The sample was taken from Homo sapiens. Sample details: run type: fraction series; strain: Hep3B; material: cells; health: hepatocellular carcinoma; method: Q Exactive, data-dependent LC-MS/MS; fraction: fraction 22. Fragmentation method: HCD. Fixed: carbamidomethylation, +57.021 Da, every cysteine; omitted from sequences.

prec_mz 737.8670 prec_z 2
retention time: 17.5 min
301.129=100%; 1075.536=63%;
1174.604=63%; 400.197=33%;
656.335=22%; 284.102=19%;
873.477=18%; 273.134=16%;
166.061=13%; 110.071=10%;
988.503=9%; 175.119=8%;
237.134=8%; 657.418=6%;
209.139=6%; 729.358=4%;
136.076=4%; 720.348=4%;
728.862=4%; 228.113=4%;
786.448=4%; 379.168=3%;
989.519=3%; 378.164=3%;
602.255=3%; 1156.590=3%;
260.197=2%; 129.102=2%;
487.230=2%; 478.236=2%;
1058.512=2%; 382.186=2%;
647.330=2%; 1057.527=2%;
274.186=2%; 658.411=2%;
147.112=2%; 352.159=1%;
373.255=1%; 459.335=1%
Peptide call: YHVSDSEGNLVVR (confidence 99%)
Elemental formula: C63H99N19O22
Mass error: -1.2 ppm
Share of listed intensity explained: 85%
Backbone bonds with an ion: 9 of 12
Species: Homo sapiens
Observed mass: 1473.719 Da
Order taken from the database: E7-L10
Annotation:
301.129=100% <b2+>; 1075.536=63% <y10+>;
1174.604=63% <y11+>; 400.197=33% <b3+>;
656.335=22% <y12++>; 284.102=19% <?>;
873.477=18% <y8+>; 273.134=16% <a2+>;
166.061=13% <?>; 110.071=10% <immonium H>;
988.503=9% <y9+>; 175.119=8% <y1+>;
237.134=8% <internal HV>; 657.418=6% <?>;
209.139=6% <internal HV-CO>; 729.358=4% <p-NH3++>;
136.076=4% <immonium Y>; 720.348=4% <?>;
728.862=4% <p-H2O++>; 228.113=4% <?>;
786.448=4% <y7+>; 379.168=3% <?>;
989.519=3% <?>; 378.164=3% <?>;
602.255=3% <b5+>; 1156.590=3% <y11-H2O+>;
260.197=2% <?>; 129.102=2% <?>;
487.230=2% <b4+>; 478.236=2% <?>;
1058.512=2% <y10-NH3+>; 382.186=2% <b3-H2O+>;
647.330=2% <y12-H2O++>; 1057.527=2% <y10-H2O+>;
274.186=2% <y2+>; 658.411=2% <?>;
147.112=2% <?>; 352.159=1% <?>;
373.255=1% <y3+>; 459.335=1% <?>